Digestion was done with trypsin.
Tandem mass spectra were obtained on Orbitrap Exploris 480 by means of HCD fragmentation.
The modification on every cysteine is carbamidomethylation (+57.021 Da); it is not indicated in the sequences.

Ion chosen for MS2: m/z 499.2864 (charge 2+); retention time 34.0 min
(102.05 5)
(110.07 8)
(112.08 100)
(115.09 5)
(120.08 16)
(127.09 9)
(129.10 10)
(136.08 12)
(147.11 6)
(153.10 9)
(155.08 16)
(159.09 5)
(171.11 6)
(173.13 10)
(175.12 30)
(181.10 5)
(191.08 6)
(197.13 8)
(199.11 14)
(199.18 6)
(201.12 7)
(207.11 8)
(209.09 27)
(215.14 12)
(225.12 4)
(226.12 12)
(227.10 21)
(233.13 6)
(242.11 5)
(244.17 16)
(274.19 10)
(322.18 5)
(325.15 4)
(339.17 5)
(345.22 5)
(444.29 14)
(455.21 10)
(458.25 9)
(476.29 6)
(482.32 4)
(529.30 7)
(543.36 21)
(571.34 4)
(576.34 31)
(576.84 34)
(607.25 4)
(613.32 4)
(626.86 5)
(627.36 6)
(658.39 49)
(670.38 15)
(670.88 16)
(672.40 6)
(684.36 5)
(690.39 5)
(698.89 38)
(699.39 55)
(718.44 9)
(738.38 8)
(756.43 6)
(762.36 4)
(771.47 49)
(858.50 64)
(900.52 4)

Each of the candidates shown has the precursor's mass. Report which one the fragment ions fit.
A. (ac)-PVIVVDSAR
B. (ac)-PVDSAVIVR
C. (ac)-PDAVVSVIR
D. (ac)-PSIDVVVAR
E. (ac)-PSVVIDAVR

Pick D, (ac)-PSIDVVVAR.

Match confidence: high, 99%
Explained peaks: 175.12 is y1, 345.22 is y3, 444.29 is y4, 543.36 is y5, 658.39 is y6, 771.47 is y7, 858.50 is y8, 227.10 is b2, 455.21 is b4, 209.09 is b2-H2O, 322.18 is b3-H2O, 112.08 is a1, 199.11 is a2, 171.11 is internal VA, 173.13 is internal SI-CO, 201.12 is internal SI